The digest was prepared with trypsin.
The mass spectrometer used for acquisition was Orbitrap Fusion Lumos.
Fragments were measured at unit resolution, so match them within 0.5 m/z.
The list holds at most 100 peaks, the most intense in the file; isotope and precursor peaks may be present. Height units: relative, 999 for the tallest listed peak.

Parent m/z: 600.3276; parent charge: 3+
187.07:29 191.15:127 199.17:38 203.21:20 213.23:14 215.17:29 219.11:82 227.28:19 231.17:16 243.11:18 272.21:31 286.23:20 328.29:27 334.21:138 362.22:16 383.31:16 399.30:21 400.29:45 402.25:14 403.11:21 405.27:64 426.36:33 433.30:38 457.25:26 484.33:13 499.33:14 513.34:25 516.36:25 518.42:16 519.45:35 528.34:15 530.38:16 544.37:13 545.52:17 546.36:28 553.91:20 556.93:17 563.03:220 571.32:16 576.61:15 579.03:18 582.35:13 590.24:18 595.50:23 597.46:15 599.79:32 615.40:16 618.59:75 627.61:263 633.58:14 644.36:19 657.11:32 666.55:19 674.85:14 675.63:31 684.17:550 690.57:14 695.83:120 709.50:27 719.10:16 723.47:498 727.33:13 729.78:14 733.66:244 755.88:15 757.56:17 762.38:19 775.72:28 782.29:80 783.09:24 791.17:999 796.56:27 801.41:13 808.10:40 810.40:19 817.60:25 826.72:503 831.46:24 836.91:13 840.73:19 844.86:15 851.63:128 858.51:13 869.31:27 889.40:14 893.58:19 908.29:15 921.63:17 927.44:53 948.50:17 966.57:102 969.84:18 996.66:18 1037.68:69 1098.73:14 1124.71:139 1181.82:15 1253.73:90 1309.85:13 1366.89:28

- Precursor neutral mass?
  That works out to 1797.961 Da: (m/z − 1.00728) × 3.

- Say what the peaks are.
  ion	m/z
y2 +PR	272.21
y3 +Q	400.29
y4 +L	513.34
y6 +PL	723.47
y7 +K	851.63
y7(2+)	426.36
y8 +D	966.57
y9 +A	1037.68
y9(2+)	519.45
y10 +S	1124.71
y10(2+)	563.03
y11 +E	1253.73
y11(2+)	627.61
y12 +L	1366.89
y12(2+)	684.17
y13(2+) +V	733.66
y14(2+) +D	791.17
y15(2+) +A	826.72
b2 +FA	219.11
b3 +D	334.21
b4 +V	433.30
b5 +L	546.36
y10-H2O(2+)	553.91
y11-H2O(2+)	618.59
y15-H2O(2+)	817.60
a2	191.15
a4	405.27
y14-H2O(2+) or y14-NH3(2+)	782.29

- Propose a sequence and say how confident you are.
  FADVLESADKPLLQPR (confidence 0.99)

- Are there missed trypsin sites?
  No.